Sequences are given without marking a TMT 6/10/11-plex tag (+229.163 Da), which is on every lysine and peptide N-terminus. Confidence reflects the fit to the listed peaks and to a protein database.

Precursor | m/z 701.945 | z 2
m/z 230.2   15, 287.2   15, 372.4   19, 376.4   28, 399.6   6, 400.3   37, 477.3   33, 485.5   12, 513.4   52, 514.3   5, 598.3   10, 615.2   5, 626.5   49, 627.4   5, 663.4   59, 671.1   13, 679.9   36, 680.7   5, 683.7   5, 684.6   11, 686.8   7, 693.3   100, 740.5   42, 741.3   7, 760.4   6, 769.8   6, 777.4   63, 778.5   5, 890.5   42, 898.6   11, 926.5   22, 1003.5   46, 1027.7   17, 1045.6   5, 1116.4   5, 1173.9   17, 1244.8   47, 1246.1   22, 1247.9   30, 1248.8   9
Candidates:
1. GILLNWTK	secure
PTMs: only the fixed ones; Elemental formula: C61[13C]8H113N13[15N]2O15; Theoretical neutral mass: 1401.8750 Da; Bond coverage: 7 of 7; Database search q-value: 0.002; Precursor neutral mass: 1401.875 Da
Fragment assignments:
m/z 230.2   15 <none>, 287.2   15 <b1>, 372.4   19 <a2>, 376.4   28 <y1>, 399.6   6 <none>, 400.3   37 <b2>, 477.3   33 <y2>, 485.5   12 <a3>, 513.4   52 <b3>, 514.3   5 <b3 isotope>, 598.3   10 <none>, 615.2   5 <none>, 626.5   49 <b4>, 627.4   5 <b4 isotope>, 663.4   59 <y3>, 671.1   13 <none>, 679.9   36 <none>, 680.7   5 <none>, 683.7   5 <none>, 684.6   11 <none>, 686.8   7 <none>, 693.3   100 <precursor-H2O^2+>, 740.5   42 <b5>, 741.3   7 <b5 isotope>, 760.4   6 <y4-NH3>, 769.8   6 <none>, 777.4   63 <y4>, 778.5   5 <y4 isotope>, 890.5   42 <y5>, 898.6   11 <a6>, 926.5   22 <b6>, 1003.5   46 <y6>, 1027.7   17 <b7>, 1045.6   5 <none>, 1116.4   5 <none>, 1173.9   17 <none>, 1244.8   47 <none>, 1246.1   22 <none>, 1247.9   30 <none>, 1248.8   9 <none>

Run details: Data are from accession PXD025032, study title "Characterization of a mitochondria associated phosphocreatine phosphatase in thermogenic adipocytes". The sample analysed here came from Mus musculus. The study asks what enzyme drives futile creatine cycling in thermogenic fat cells. A purified mitochondrial fraction with phosphocreatine hydrolase activity was analysed by quantitative proteomics, identifying TNAP, and adipose tissue from mice with adipocyte TNAP depletion was compared with controls. Samples were TMTpro-multiplexed, so each run holds several conditions. The sample was digested using trypsin. Spectra were recorded on Orbitrap Fusion Lumos using CID fragmentation. MS2 resolution: low (0.5 m/z tolerance).